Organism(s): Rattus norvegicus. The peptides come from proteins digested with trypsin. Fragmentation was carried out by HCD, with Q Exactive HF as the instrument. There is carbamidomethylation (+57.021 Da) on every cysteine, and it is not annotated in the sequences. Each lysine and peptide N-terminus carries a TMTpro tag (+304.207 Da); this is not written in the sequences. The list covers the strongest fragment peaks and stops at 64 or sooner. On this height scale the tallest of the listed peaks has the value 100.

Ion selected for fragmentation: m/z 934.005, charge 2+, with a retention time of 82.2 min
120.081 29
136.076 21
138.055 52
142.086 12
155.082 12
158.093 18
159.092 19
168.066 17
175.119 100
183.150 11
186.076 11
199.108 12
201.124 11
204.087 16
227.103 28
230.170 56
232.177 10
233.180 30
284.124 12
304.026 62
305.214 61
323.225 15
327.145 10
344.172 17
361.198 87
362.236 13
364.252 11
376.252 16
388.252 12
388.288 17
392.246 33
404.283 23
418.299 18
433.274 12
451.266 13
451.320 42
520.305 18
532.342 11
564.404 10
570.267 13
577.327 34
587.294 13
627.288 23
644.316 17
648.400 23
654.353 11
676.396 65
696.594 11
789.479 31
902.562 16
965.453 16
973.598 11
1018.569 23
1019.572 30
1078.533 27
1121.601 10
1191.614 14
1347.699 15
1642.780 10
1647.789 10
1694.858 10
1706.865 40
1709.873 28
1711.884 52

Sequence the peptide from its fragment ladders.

The precursor is at m/z 934.005, its charge is 2+, and its neutral mass is 1865.995 Da.

For the y series, read from the C-terminus and start from water plus a proton (19.018):
y1 175.119: +156.101 = R
y2 361.198: +186.079 = W
y4 587.294: +226.096 = a gap (could be E + P, in either order)
y5 644.316: +57.022 = G
y ion 965.453: +321.137 = a gap that this step does not resolve
y ion 1078.533: +113.080 = L/I
y ion 1191.614: +113.081 = L/I
y ion 1347.699: +156.085 = a gap (could be R, or G + V, in either order)
Step from the final y ion to the whole peptide (MH+): 519.30 = a gap (could be N + T, or Q + S, after taking off the terminal +304.21, in either order)

Take a proton (1.007) as the start and read the b series from the N-terminus:
b1 392.246: +391.239 = S with the terminal +304.21
b2 520.305: +128.059 = Q
b3 577.327: +57.022 = G
b4 676.396: +99.069 = V
b5 789.479: +113.083 = L/I
b6 902.562: +113.083 = L/I
b7 973.598: +71.036 = A

Given the precursor mass, the b ion at 973.598 and the y ion at 644.316 break bonds that are 250.10 apart: a gap (could be S + Y, in either order)

Reading, N- to C-terminus: SQGVLLA{250.10}G{226.096}WR (unresolved stretches are given as masses). Any L could be I.

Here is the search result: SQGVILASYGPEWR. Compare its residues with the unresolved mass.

SY weighs 250.095, for the gap of 250.10.
PE weighs 226.095, for the gap of 226.096.
Calculated mass 1865.996 Da; observed 1865.995 Da.

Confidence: almost certain, 99%
What each peak is: 136.08 (imm(Y)); 155.08 (internal GP); 158.09 (y1-17); 159.09 (imm(W)); 175.12 (y1); 199.11 (internal PE-28); 227.10 (internal PE); 284.12 (internal GPE); 305.21 (whole tag); 344.17 (y2-17); 361.20 (y2); 364.25 (a1); 392.25 (b1); 520.31 (b2); 570.27 (y4-17); 577.33 (b3); 587.29 (y4); 627.29 (y5-17); 644.32 (y5); 648.40 (a4); 676.40 (b4); 789.48 (b5); 902.56 (b6); 965.45 (y8); 973.60 (b7); 1078.53 (y9); 1191.61 (y10); 1347.70 (y12)